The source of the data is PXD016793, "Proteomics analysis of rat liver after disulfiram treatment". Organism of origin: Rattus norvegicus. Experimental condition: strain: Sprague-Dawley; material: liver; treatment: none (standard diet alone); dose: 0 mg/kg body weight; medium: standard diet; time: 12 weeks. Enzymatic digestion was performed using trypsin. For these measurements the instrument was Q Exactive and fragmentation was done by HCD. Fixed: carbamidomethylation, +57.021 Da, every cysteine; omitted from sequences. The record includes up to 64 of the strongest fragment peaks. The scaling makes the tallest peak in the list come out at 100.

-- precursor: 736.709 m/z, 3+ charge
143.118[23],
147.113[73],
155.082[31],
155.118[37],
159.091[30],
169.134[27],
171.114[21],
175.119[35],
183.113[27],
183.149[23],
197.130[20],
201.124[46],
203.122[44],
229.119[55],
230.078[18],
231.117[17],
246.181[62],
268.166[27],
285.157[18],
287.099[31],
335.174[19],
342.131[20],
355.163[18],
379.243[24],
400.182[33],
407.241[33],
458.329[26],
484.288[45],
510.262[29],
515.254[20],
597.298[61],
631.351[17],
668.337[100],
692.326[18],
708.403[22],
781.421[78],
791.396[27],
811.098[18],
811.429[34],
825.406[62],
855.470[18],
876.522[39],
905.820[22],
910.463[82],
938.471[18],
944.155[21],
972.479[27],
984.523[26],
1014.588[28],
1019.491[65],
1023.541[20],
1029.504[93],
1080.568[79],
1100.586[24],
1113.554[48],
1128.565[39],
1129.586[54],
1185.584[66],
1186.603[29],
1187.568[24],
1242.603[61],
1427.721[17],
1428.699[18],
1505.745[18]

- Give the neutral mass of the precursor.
  M = (m/z − 1.00728) × 3 = 2207.105 Da.

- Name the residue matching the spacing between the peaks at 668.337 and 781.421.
  Gap 113.084: leucine or isoleucine (L/I), residue mass 113.084.

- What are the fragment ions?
  175.119 is y1; 510.262 is y4; 597.298 is y5; 668.337 is y6; 781.421 is y7; 910.463 is y8; 1023.541 is y9; 1080.568 is y10; 484.288 is b4; 825.406 is b7; 972.479 is b8; 1029.504 is b9; 515.254 is b9^2+; 1128.565 is b10; 1185.584 is b11; 1427.721 is b13; 342.131 is internal PED

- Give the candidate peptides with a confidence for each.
  RVEVPEDFGVGLEIASYTAR
ID confidence: fairly confident, 90%